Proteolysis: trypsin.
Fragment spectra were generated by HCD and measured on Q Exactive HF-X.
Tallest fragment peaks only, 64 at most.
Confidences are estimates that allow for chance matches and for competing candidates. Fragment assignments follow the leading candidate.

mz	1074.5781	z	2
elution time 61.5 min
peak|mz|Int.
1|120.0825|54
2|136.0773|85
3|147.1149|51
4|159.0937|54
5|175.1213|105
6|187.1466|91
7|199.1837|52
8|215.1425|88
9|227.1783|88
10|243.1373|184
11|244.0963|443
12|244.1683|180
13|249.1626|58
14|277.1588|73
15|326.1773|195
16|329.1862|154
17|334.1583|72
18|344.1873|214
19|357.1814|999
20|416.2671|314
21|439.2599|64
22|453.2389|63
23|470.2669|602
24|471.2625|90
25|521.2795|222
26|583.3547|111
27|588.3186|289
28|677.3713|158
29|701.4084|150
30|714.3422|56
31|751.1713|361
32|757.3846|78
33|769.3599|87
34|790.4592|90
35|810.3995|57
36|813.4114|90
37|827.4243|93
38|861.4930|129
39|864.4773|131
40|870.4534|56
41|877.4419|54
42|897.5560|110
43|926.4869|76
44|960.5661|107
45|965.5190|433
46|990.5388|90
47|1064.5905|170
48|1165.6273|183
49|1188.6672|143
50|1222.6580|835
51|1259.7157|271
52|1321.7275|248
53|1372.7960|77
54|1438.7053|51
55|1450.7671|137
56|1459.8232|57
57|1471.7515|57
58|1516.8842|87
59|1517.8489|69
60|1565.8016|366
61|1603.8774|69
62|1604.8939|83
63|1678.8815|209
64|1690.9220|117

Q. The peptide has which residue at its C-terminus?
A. R, that is, arginine.

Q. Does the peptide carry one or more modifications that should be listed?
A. Nope.

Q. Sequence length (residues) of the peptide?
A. A total of 20 residues.

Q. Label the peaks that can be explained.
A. y1+ = 175.1213, y4+ = 416.2671, y6+ = 588.3186, y7+ = 701.4084, y8+ = 864.4773, y9+ = 965.5190, y10+ = 1064.5905, y11+ = 1165.6273, y12+ = 1222.6580, y13+ = 1321.7275, y14+ = 1450.7671, y15+ = 1565.8016, y16+ = 1678.8815, b2+ = 244.0963, b3+ = 357.1814, b4+ = 470.2669, b5+ = 583.3547, b7+ = 827.4243, b8+ = 926.4869, b4-NH3+ = 453.2389, b7-NH3+ = 810.3995, a3+ = 329.1862, int LL-CO = 199.1837, int EL-CO = 215.1425, int LL = 227.1783, int EL = 243.1373, int YI-CO = 249.1626, int YI = 277.1588, imm Y = 136.0773

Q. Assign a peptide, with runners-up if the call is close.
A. NELLIDEVGTVTYIGDGIAR
Confidence: 0.99

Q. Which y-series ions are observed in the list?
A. y1, y4, y6, y7, y8, y9, y10, y11, y12, y13, y14, y15 and y16.

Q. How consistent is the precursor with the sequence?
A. The error is +14.3 ppm, given a calculated m/z of 1074.5628.

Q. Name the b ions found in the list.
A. b2, b3, b4, b5, b7 and b8.